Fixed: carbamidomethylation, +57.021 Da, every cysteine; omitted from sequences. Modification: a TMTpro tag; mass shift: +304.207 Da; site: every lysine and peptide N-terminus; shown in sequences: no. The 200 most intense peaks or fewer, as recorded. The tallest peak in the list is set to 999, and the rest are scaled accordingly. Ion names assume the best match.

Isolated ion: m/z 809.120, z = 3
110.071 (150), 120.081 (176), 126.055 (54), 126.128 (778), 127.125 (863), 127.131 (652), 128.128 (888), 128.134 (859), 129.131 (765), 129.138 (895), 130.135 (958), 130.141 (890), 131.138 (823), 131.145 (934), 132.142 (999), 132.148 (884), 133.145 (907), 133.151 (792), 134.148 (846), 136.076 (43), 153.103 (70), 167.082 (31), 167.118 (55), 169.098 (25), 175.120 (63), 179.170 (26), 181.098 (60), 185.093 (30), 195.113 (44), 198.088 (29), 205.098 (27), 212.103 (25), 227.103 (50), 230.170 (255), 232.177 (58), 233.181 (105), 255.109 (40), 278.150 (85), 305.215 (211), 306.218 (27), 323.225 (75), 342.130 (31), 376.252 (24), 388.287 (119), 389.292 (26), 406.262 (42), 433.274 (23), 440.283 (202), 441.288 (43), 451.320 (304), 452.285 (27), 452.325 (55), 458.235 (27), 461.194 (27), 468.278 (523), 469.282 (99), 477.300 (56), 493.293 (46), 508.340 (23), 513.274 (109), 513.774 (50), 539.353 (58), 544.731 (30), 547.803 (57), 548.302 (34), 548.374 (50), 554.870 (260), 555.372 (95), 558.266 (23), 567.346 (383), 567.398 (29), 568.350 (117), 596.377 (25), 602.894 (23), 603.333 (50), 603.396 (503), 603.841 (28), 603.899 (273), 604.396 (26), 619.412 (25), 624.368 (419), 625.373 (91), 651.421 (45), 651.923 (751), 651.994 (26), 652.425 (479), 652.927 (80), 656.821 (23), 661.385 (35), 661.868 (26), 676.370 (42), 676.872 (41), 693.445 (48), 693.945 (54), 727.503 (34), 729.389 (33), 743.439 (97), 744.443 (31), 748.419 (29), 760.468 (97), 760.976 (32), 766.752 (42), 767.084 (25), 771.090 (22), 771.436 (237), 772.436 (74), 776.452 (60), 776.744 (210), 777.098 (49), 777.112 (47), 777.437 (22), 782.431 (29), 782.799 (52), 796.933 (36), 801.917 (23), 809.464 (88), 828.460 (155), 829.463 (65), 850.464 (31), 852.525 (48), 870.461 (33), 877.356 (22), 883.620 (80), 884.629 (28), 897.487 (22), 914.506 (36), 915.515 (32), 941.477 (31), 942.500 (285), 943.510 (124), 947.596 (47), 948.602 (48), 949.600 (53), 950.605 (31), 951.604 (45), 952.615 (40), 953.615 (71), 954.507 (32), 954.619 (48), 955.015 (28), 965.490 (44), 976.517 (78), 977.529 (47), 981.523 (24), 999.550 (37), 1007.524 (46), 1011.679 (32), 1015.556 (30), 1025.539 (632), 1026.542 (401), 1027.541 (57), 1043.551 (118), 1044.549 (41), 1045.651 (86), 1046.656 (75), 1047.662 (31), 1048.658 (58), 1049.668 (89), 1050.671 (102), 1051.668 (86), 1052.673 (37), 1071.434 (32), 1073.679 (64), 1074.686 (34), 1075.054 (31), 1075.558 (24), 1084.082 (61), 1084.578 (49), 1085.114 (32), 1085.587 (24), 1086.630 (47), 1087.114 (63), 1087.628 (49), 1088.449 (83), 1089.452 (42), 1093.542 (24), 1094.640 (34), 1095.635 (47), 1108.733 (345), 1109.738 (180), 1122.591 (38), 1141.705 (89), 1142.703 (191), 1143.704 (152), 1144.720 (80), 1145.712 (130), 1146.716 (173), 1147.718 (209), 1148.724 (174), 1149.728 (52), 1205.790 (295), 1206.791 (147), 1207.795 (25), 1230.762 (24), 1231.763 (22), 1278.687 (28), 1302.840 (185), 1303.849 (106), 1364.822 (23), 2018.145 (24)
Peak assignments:
451.32,y1 +K
883.62,y2 +K
1011.68,y3 +Q
1108.73,y4 +P
554.87,y4++
1205.79,y5 +P
603.40,y5++
1302.84,y6 +P
651.92,y6++
468.28,b1 +Y
567.35,b2 +V
624.37,b3 +G
771.44,b4 +F
828.46,b5 +G
942.50,b6 +N
693.45,y7-H3PO4++
1025.54,b7-H3PO4
1122.59,b8-H3PO4
440.28,a1
539.35,a2
596.38,a3
743.44,a4
914.51,a6
167.12,int PP-CO
195.11,int PP
205.10,int GF
852.53,int PPPQK
120.08,imm(F)
136.08,imm(Y)
305.22,cleaved tag
126.13,reporter
127.13,reporter
127.13,reporter
128.13,reporter
128.13,reporter
129.13,reporter
129.14,reporter
130.14,reporter
130.14,reporter
131.14,reporter
131.15,reporter
132.14,reporter
132.15,reporter
133.15,reporter
133.15,reporter
134.15,reporter
306.22,cleaved tag isotope
441.29,a1 isotope
452.33,y1 isotope
469.28,b1 isotope
555.37,y4++ isotope
568.35,b2 isotope
603.90,y5++ isotope
604.40,y5++ 2nd isotope
625.37,b3 isotope
652.43,y6++ isotope
652.93,y6++ 2nd isotope
693.95,y7-H3PO4++ isotope
744.44,a4 isotope
772.44,b4 isotope
829.46,b5 isotope
884.63,y2 isotope
915.52,a6 isotope
943.51,b6 isotope
1026.54,b7-H3PO4 isotope
1027.54,b7-H3PO4 2nd isotope
1109.74,y4 isotope
1206.79,y5 isotope
1207.80,y5 2nd isotope
1303.85,y6 isotope
Peptide call: YVGFGNT(+79.97)PPPQKK (prob. 99%)
Modifications: phosphorylation on T7
Theoretical neutral mass: 2424.3388 Da
Share of listed intensity explained: 76%
Bonds covered: 12 of 12
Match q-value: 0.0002
Protein's organism: Homo sapiens
Order not shown by the fragments: none

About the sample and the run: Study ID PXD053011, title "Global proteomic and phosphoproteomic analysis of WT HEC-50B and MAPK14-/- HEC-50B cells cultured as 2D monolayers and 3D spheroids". The sample analysed here came from Homo sapiens. Sample conditions: strain: HEC-50B; material: cells; time: 12 days culture; extract: phosphopeptides (Fe-NTA enrichment); mixed conditions: wild type and MAPK14 knockout, 2D monolayer and 3D spheroid; fraction: 3. Proteins were cut into peptides with trypsin. Acquired on Orbitrap Exploris 480 with HCD.